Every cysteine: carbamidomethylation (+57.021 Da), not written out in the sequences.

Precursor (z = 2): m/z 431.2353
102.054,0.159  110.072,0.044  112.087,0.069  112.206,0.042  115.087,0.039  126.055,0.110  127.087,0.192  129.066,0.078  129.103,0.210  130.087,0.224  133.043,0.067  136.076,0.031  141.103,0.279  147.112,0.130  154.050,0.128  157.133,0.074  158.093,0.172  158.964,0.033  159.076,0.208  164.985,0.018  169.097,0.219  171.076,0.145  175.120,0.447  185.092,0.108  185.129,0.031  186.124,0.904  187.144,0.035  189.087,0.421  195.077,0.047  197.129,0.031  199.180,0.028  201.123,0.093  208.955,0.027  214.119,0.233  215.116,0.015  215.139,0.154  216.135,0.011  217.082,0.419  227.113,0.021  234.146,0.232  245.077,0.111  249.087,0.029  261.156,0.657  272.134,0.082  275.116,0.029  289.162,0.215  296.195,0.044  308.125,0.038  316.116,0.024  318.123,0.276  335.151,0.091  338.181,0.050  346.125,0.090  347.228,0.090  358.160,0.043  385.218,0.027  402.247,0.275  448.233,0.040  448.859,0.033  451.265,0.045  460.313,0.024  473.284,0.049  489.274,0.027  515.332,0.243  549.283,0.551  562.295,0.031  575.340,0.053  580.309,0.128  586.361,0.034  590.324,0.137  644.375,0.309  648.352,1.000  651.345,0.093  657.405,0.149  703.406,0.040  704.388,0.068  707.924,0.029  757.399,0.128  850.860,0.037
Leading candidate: NVVTICR
Chance of being right: 95%
Competing matches: -
Chemical formula: C35H64N12O11S
Calculated mass: 860.4538 Da
Share of listed intensity explained: 34%
Backbone bonds with an ion: 5 of 6
Neutral mass: 860.456 Da
Stretches of unproven order: N1-V2
Interpreted peaks: 112.087 immonium R-NH3; 133.043 immonium C(cam); 158.093 y_1-NH3; 175.120 y_1; 186.124 a_2; 214.119 b_2; 318.123 y_2-NH3; 335.151 y_2; 448.233 y_3; 549.283 y_4; 648.352 y_5

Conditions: Sample details: organism: Treponema pedis; material: cell pellet. The proteins were cleaved with trypsin. These spectra were measured on Q Exactive.